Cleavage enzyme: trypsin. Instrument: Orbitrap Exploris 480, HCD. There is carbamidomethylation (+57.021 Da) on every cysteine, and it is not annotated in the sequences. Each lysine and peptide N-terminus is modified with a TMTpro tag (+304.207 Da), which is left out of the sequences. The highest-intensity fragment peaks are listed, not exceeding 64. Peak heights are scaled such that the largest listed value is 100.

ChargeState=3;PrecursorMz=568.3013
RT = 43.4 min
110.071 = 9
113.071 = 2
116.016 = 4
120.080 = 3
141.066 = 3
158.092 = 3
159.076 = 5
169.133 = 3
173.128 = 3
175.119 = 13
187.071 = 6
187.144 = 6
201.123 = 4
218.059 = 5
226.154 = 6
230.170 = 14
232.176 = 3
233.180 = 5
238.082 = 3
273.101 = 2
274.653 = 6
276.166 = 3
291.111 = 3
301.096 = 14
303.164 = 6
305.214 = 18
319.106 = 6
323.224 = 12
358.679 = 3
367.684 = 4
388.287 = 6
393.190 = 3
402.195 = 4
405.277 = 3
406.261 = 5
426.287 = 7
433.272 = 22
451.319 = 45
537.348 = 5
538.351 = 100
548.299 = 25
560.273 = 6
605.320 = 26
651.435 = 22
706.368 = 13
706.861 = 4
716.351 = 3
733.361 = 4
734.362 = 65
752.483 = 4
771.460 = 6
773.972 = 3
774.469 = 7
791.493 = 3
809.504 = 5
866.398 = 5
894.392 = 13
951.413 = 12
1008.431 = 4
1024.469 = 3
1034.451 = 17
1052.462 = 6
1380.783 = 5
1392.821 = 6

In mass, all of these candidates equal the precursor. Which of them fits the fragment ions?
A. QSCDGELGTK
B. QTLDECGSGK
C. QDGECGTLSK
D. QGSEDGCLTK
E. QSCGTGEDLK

(C)

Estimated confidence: 99%
Marked peaks:
| m/z | ion |
|---|---|
| 451.319 | y1 |
| 538.351 | y2 |
| 651.435 | y3 |
| 752.483 | y4 |
| 809.504 | y5 |
| 433.272 | b1 |
| 548.299 | b2 |
| 605.320 | b3 |
| 734.362 | b4 |
| 894.392 | b5 |
| 951.413 | b6 |
| 1052.462 | b7 |
| 791.493 | y5-H2O |
| 716.351 | b4-H2O |
| 1034.451 | b7-H2O |
| 405.277 | a1 |
| 706.368 | a4 |
| 866.398 | a5 |
| 1024.469 | a7 |
| 141.066 | internal GT-H2O |
| 159.076 | internal GT |
| 173.128 | internal LS-CO |
| 187.071 | internal GE |
| 201.123 | internal LS |
| 218.059 | internal CG |
| 301.096 | internal CGT-H2O |
| 319.106 | internal CGT |
| 305.214 | cleaved tag |